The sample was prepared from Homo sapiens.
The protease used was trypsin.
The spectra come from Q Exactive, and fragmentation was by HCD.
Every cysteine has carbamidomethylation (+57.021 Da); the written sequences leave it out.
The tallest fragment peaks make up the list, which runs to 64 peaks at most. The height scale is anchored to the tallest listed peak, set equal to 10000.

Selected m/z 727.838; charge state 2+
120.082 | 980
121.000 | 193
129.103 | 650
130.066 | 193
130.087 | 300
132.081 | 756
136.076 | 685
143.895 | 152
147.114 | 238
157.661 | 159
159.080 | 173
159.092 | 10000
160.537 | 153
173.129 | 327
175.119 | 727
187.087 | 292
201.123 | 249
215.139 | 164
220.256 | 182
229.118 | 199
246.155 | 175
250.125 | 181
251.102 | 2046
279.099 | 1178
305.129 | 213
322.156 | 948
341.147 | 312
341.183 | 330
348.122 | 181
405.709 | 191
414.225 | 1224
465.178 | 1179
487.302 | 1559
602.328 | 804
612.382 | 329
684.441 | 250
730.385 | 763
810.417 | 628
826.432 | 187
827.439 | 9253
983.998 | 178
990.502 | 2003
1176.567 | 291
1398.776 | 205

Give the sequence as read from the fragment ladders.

Precursor record: m/z 727.838 | charge 2+ | neutral mass 1453.661 Da.

y ions read from the C-terminal end; the starting point is water plus a proton (19.018):
y1 175.119: +156.101 = R
y2 246.155: +71.036 = A
y4 487.302: +241.147 = a gap, perhaps L/I + Q
y5 602.328: +115.026 = D
y6 730.385: +128.057 = Q
y7 827.439: +97.054 = P
y8 990.502: +163.063 = Y
Whole peptide (MH+) minus the last y ion: 464.17 = an open gap

The b series goes from the N-terminus, and its starting value is a proton (1.007):
b2 279.099: +278.092 = a gap, perhaps D + Y, or F + M, or M + M(+15.99)
b3 465.178: +186.079 = W

Reading, N- to C-terminus: (278.092 Da)WYPQD(241.147 Da)AR (unresolved stretches are given as masses).

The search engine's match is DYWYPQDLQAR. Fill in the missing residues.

278.092: DY, 278.090 by calculation
241.147: LQ, 241.143 by calculation
The whole peptide comes to 1453.663 Da, against 1453.661 measured.

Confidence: secure, 99%
Fragment annotation: Y immonium (136.076), W immonium (159.092), y1 (175.119), int(DL-CO) (201.123), int(DL) (229.118), y2 (246.155), a2 (251.102), b2 (279.099), int(PQD) (341.147), y7-NH3++ (405.709), y7++ (414.225), b3 (465.178), y4 (487.302), y5 (602.328), y6 (730.385), y7-NH3 (810.417), y7 (827.439), y8 (990.502)